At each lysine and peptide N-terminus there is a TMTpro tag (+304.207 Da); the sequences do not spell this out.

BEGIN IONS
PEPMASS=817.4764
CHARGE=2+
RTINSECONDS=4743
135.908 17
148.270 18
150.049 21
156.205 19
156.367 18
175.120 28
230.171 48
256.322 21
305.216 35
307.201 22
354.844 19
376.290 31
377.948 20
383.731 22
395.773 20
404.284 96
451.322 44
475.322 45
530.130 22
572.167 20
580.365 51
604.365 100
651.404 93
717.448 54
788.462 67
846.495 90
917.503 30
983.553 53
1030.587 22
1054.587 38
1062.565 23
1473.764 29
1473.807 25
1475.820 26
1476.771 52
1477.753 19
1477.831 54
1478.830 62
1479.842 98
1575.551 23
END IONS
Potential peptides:
- VAEIEHAEK: confident, 99%
Precursor error: +3.1 ppm | Explained intensity: 53% | Bond coverage: 8 of 8 | Taxon: Mus musculus | Measured neutral mass: 1632.938 Da
Annotation:
305.216,whole tag
376.290,a1
404.284,b1
451.322,y1
475.322,b2
580.365,y2
604.365,b3
651.404,y3
717.448,b4
788.462,y4
846.495,b5
917.503,y5
983.553,b6
1030.587,y6
1054.587,b7

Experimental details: Sample source (organism): Mus musculus. Conditions of this sample: run type: fraction series; material: hippocampus; fraction: 34. The sample was digested using trypsin. The measurements used Orbitrap Exploris 480 as the mass spectrometer and HCD for fragmentation.